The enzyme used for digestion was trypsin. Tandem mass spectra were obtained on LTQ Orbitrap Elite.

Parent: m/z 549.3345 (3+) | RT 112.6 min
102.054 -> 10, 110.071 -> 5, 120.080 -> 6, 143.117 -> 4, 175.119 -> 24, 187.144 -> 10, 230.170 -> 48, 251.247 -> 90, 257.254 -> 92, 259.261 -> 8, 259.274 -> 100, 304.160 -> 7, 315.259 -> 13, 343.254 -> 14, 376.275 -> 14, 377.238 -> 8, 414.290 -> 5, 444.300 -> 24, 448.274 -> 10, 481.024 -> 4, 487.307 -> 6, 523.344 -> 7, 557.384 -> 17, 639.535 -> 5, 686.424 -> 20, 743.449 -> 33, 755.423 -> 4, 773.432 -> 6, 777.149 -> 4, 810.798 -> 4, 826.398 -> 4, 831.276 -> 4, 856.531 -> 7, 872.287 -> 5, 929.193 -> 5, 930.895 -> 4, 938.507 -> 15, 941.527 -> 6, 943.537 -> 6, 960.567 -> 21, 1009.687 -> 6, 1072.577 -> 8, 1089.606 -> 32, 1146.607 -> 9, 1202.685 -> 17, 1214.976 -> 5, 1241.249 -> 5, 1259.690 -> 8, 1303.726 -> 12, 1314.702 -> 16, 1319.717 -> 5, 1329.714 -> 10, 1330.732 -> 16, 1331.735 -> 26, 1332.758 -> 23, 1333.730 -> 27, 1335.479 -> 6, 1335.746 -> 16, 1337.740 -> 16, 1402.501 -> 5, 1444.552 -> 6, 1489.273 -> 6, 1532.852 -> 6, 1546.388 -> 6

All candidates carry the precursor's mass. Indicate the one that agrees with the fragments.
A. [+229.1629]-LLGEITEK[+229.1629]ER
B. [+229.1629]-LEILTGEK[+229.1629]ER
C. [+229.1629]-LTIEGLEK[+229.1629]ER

C
The counts of b and y ions that match are 5 for A, 5 for B and 12 for C.

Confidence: 0.99
Peaks accounted for: 102.05 imm E; 175.12 y1; 230.17 intact tag; 304.16 y2; 315.26 a1; 343.25 b1; 444.30 b2; 557.38 b3; 686.42 b4; 743.45 b5; 773.43 y4-NH3; 856.53 b6; 943.54 y6-NH3; 960.57 y6; 1072.58 y7-NH3; 1089.61 y7; 1202.69 y8; 1303.73 y9